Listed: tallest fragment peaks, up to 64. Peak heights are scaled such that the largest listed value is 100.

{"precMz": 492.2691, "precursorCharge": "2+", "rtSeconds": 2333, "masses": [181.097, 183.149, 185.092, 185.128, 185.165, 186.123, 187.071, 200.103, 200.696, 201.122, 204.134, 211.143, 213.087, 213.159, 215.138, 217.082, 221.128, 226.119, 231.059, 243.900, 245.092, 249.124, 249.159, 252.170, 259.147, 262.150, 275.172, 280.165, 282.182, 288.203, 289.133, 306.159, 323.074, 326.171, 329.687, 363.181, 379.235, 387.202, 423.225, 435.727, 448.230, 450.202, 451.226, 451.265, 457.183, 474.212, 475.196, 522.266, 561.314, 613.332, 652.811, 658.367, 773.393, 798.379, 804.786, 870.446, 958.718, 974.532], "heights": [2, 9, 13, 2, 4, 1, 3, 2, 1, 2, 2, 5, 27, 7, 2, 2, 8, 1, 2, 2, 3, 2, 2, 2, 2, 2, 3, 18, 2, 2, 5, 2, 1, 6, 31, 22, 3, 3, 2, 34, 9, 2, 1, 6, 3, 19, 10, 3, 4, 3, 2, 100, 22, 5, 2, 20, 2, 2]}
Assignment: IPDPLWSR - firm, 99%
Chemical formula: C46H70N12O12 | Monoisotopic mass: 982.5236 Da | Bonds covered: 6 of 7 | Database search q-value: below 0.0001 | Protein match: Hypercellular protein hypA-like protein (CTHT_0028180, G0S7H7) | Order not shown by the fragments: S7-R8
Interpreted peaks: 183.15 (a2) | 185.09 (int. PD-CO) | 211.14 (b2) | 213.09 (int. PD) | 262.15 (y2) | 326.17 (b3) | 329.69 (y5++) | 387.20 (y6++) | 423.23 (b4) | 435.73 (y7++) | 448.23 (y3) | 561.31 (y4) | 658.37 (y5) | 773.39 (y6) | 870.45 (y7)

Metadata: The sample derives from Thermochaetoides thermophila. Recorded for this sample: material: purified mitochondrial complex I. Protease for the digest: trypsin. Acquisition: HCD on Orbitrap Fusion Lumos.